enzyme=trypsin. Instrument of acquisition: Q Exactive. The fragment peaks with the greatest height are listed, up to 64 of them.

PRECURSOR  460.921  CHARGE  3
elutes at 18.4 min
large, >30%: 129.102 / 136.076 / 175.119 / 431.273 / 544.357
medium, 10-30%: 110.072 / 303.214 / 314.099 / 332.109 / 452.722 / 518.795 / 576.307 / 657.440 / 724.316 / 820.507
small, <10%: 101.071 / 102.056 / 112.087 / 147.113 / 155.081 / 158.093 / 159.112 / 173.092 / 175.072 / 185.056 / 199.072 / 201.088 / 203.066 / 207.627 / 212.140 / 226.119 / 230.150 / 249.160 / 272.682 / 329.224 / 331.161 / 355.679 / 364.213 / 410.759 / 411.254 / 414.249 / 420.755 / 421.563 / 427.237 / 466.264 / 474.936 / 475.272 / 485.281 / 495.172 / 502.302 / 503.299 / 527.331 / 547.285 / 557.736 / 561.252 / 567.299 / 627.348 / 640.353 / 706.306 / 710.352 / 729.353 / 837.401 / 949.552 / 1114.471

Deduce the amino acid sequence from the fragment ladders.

A precursor at m/z 460.921 with charge 3+ means a neutral mass of 1379.741 Da.

Here is the y series, read from the C-terminus and starting from water plus a proton (19.018):
y1 175.119: +156.101 = R
y2 303.214: +128.095 = K
y3 431.273: +128.059 = Q
y4 544.357: +113.084 = L/I
y5 657.440: +113.083 = L/I
y6 820.507: +163.067 = Y
y7 949.552: +129.045 = E
Taking the last y ion from MH+ leaves 431.20 = a stretch of undetermined residues

b ions, from the N-terminus, starting at a proton (1.007):
b2 230.150: +229.143 = a gap (could be K + T, in either order)
b ion 561.252: +331.102 = a stretch of undetermined residues
b ion 724.316: +163.064 = Y
b ion 837.401: +113.085 = L/I

Given the precursor mass, the b ion at 230.150 and the y ion at 949.552 break bonds that are 202.05 apart: a gap (could be D + S, in either order)

Sequence with mass gaps: {229.143}{202.05}EYLLQKR. Leu and Ile weigh the same, so both are written L.

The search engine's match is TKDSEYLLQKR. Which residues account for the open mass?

- TK: calculated 229.143, observed 229.143
- DS: calculated 202.059, observed 202.05
Whole peptide: calculated 1379.741 Da, measured 1379.741.

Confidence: 0.99
Labelled peaks:
- 101.071: imm. Q
- 102.056: imm. E
- 112.087: imm. R-17
- 136.076: imm. Y
- 158.093: y1-17
- 173.092: b3^2
- 175.072: internal DS-28
- 175.119: y1
- 185.056: internal DS-18
- 203.066: internal DS
- 207.627: y3-17^2
- 212.140: b2-18
- 230.150: b2
- 272.682: y4^2
- 303.214: y2
- 314.099: internal DSE-18
- 329.224: y5^2
- 331.161: internal KDS
- 332.109: internal DSE
- 410.759: y6^2
- 414.249: y3-17
- 427.237: y10^3
- 431.273: y3
- 475.272: y7^2
- 495.172: internal DSEY
- 518.795: y8^2
- 527.331: y4-17
- 544.357: y4
- 561.252: b5
- 567.299: y9-18^2
- 576.307: y9^2
- 640.353: y10^2
- 657.440: y5
- 706.306: b6-18
- 724.316: b6
- 820.507: y6
- 837.401: b7
- 949.552: y7